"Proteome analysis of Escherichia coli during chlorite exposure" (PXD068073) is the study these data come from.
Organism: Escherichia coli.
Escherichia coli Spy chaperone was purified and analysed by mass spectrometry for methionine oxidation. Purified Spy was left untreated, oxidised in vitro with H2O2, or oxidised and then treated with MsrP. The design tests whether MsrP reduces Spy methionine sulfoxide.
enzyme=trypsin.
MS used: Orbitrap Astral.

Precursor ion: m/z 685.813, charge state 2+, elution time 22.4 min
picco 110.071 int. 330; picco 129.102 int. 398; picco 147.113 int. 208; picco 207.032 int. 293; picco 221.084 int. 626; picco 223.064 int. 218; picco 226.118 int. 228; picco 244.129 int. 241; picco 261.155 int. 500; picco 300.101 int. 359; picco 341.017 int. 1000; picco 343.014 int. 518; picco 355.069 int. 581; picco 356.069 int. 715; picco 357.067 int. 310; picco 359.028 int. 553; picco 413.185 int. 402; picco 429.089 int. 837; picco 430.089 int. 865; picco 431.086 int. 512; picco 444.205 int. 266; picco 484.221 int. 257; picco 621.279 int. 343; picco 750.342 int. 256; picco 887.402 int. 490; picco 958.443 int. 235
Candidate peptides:
* AN[Ammonia-loss]MLAHMETQNK (70%)
Assigned peaks: 110.07 -> imm H | 129.10 -> y1-H2O+ | 147.11 -> y1+ | 244.13 -> y2-NH3+ | 261.16 -> y2+ | 300.10 -> b3+ | 413.19 -> b4+ | 444.21 -> y7++ | 484.22 -> b5+ | 621.28 -> b6+ | 750.34 -> y6+ | 887.40 -> y7+ | 958.44 -> y8+